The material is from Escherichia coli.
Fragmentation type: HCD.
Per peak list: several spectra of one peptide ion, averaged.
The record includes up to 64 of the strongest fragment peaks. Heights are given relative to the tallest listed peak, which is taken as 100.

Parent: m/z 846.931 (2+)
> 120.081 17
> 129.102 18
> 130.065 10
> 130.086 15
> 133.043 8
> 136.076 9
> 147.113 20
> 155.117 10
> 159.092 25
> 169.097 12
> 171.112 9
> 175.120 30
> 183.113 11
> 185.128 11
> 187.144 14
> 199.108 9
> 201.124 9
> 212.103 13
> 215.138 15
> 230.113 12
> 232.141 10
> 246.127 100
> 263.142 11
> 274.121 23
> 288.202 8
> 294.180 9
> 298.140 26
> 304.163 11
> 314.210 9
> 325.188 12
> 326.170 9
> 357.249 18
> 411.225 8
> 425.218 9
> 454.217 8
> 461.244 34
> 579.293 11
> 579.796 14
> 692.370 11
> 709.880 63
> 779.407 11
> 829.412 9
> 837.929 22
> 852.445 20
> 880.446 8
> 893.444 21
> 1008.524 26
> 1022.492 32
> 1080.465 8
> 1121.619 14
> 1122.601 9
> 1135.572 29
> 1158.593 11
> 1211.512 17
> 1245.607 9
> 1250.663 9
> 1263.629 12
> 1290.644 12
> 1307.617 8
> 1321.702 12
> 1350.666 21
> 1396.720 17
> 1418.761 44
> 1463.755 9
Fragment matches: {"120.081": "immonium F", "175.120": "y1", "212.103": "b2-H2O", "230.113": "b2", "304.163": "y2", "325.188": "b3-H2O", "326.170": "b3-NH3", "461.244": "int. AFIE", "692.370": "y6", "779.407": "y7", "837.929": "precursor-H2O++", "893.444": "y8", "1022.492": "y9", "1135.572": "y10", "1245.607": "y11-H2O", "1263.629": "y11", "1350.666": "y12", "1463.755": "y13"}
Best match: QTLSQLENSGAFIER (almost certain)
Modifications: none
Formula: C72H117N21O26
Theoretical neutral mass: 1691.8479 Da
Bonds covered: 10 of 14
Protein's organism: Escherichia coli